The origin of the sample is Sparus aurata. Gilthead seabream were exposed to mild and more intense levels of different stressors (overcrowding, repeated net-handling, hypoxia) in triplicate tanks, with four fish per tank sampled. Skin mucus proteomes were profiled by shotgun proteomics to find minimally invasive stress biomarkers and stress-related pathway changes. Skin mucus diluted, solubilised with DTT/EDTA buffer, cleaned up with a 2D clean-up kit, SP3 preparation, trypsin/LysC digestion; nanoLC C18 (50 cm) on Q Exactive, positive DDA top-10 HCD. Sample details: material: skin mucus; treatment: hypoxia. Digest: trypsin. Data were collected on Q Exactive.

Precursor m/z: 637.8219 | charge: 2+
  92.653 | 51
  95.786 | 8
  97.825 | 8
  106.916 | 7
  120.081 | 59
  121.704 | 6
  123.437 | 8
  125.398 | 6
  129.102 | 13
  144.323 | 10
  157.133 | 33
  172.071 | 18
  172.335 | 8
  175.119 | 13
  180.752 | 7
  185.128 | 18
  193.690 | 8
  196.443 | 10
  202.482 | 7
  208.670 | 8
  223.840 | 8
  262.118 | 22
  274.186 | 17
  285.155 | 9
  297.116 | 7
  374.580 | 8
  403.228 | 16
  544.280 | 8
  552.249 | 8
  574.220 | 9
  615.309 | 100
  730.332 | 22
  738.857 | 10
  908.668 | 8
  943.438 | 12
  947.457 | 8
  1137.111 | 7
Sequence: AIFNVDPDEVR, probability 99%
Calculated mass: 1273.6303 Da; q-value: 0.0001; Precursor neutral mass: 1273.629 Da
Identified fragments:
615.309 y5
120.081 immonium F
157.133 a2
730.332 y6
262.118 internal FN
185.128 b2
274.186 y2
403.228 y3
175.119 y1
943.438 y8